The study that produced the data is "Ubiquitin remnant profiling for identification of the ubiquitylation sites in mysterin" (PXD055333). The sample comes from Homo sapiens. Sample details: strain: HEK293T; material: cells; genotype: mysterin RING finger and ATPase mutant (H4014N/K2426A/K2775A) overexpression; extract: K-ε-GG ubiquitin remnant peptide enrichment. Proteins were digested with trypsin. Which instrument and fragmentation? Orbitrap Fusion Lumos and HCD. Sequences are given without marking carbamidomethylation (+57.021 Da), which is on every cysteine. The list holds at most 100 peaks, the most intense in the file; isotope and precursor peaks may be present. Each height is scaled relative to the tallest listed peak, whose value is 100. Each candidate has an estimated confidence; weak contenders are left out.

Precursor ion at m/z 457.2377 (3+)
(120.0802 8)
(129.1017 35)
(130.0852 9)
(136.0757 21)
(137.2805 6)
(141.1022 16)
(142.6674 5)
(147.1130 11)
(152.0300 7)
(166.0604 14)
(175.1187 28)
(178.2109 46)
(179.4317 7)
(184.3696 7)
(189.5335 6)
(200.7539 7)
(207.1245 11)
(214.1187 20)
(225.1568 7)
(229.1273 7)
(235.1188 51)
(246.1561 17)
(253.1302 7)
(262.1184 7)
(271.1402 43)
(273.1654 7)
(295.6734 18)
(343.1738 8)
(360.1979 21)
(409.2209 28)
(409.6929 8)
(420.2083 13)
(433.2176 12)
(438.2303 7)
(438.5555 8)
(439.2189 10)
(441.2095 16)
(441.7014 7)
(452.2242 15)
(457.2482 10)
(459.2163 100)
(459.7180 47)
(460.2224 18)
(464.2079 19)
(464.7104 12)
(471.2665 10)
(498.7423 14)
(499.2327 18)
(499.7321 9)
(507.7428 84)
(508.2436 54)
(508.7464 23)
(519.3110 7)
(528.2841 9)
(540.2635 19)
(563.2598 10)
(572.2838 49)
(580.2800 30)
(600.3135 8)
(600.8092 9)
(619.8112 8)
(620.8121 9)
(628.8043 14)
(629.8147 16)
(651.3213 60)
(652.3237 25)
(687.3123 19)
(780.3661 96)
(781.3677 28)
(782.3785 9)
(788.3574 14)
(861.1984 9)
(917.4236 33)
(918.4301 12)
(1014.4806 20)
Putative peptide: LK[GG]PHEAQNYR - 99%
Mods: a diglycine remnant of ubiquitin on K2 | Chemical formula: C59H92N20O18 | Error: +1.0 ppm | Explained intensity: 57% | Backbone bonds with an ion: 8 of 9 | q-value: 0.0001 | Protein match: Transmembrane protein 163 (TMEM163, Q8TC26) | Neutral mass: 1368.691 Da | Order taken from the database: N8-Y9
Peak labels: 175.1187: y_1+; 452.2242: y_3+; 580.2800: y_4+; 651.3213: y_5+; 780.3661: y_6+; 917.4236: y_7+; 459.2163: y_7++; 1014.4806: y_8+; 507.7428: y_8++; 628.8043: y_9++; 295.6734: b_4++; 360.1979: b_5++; 563.2598: y_4-NH3+; 498.7423: y_8-H2O++; 499.2327: y_8-NH3++; 619.8112: y_9-H2O++; 207.1245: int. PH-CO; 235.1188: int. PH; 136.0757: Y immonium; 459.7180: y_7++ isotope; 460.2224: y_7++ 2nd isotope; 499.7321: y_8-NH3++ isotope; 508.2436: y_8++ isotope; 508.7464: y_8++ 2nd isotope; 652.3237: y_5+ isotope; 781.3677: y_6+ isotope; 918.4301: y_7+ isotope